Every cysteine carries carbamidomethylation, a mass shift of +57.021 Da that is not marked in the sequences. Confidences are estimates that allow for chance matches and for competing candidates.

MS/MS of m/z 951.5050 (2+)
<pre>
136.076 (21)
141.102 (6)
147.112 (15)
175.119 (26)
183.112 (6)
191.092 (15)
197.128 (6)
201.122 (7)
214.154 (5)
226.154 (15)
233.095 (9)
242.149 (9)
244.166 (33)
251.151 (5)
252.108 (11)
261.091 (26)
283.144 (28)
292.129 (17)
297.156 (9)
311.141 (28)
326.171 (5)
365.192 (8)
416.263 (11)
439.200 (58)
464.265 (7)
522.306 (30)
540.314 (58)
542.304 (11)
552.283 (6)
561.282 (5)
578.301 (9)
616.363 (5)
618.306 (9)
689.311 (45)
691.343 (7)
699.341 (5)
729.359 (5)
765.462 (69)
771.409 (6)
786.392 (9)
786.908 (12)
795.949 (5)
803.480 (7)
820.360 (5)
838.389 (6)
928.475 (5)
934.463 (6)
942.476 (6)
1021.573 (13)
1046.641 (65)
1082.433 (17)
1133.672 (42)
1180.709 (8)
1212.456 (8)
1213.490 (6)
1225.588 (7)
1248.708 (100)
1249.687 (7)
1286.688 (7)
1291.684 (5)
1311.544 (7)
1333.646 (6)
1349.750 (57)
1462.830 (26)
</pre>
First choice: FYQLTDSPALPKPAQPK with an M+1 precursor (90%)
Modified residues: none
Molecular formula: C89H137N21O25
Intensity explained: 63%
Residues the ladder does not order: F1-Y2, P8-L10, P11-K12, P13-Q15
Peak labels:
147.11: y1
244.17: y2
540.31: y5
765.46: y7
1046.64: y10
1133.67: y11
1248.71: y12
1349.75: y13
1462.83: y14
795.95: y15++
311.14: b2
439.20: b3
552.28: b4
226.15: y2-H2O
283.14: a2
214.15: QL-CO internal
242.15: QL internal
292.13: YQ internal
297.16: PAQ internal
522.31: PKPAQ internal
136.08: Imm-Y

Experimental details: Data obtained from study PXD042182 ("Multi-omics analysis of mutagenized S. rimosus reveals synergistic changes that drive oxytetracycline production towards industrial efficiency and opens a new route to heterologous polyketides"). The specimen is from Streptomyces rimosus subsp. rimosus. Recorded for this sample: material: cells. Proteins were subjected to digestion with trypsin. What were the spectra measured on? Q Exactive HF. Charge deconvolution was applied to those fragments whose charge was readable.